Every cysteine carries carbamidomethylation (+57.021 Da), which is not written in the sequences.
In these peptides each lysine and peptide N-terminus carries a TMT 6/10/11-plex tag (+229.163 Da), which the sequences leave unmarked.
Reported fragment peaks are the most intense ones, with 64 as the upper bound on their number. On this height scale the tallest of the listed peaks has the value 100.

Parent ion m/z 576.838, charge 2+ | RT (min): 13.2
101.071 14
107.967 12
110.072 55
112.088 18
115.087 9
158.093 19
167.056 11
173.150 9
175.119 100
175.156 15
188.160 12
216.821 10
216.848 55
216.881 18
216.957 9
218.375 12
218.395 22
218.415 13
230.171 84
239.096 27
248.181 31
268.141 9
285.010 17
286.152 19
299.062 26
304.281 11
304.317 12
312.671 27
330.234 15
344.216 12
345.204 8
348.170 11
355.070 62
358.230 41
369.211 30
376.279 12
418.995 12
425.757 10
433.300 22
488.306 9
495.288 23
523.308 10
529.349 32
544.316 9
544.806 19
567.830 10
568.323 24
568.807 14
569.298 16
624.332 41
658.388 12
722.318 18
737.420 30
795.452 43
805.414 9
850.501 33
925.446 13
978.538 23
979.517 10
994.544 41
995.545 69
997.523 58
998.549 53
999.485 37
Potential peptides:
  QHELLQR | confident, 99%
Modifications: only the fixed ones
Share of listed intensity explained: 42%
Cleavages seen: 6 of 6
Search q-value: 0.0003
Protein match: ATP-dependent DNA helicase Q1 (Recql, Q6AYJ1)
Protein positions: 32-38
Species: Rattus norvegicus
Interpreted peaks:
101.071 14 imm(Q)
107.967 12 none
110.072 55 imm(H)
112.088 18 imm(R-NH3)
115.087 9 none
158.093 19 y1-NH3
167.056 11 none
173.150 9 none
175.119 100 y1
175.156 15 none
188.160 12 none
216.821 10 none
216.848 55 none
216.881 18 none
216.957 9 none
218.375 12 none
218.395 22 none
218.415 13 none
230.171 84 tag ion
239.096 27 none
248.181 31 none
268.141 9 none
285.010 17 none
286.152 19 y2-NH3
299.062 26 none
304.281 11 none
304.317 12 none
312.671 27 none
330.234 15 a1
344.216 12 none
345.204 8 none
348.170 11 none
355.070 62 none
358.230 41 b1
369.211 30 b4²⁺
376.279 12 none
418.995 12 none
425.757 10 b5²⁺
433.300 22 none
488.306 9 none
495.288 23 b2
523.308 10 none
529.349 32 y4
544.316 9 none
544.806 19 none
567.830 10 precursor-H2O²⁺
568.323 24 precursor-NH3²⁺
568.807 14 none
569.298 16 none
624.332 41 b3
658.388 12 y5
722.318 18 none
737.420 30 b4
795.452 43 y6
805.414 9 none
850.501 33 b5
925.446 13 none
978.538 23 none
979.517 10 none
994.544 41 none
995.545 69 none
997.523 58 none
998.549 53 none
999.485 37 none

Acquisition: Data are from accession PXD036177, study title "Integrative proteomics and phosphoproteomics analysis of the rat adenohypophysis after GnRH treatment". This sample is of Rattus norvegicus origin. Conditions of this sample: material: adenohypophysis; multiplexed conditions: negative control and GnRH (gonadorelin) treated. Peptides were generated by digestion with trypsin. Run on Q Exactive HF, fragmented with HCD.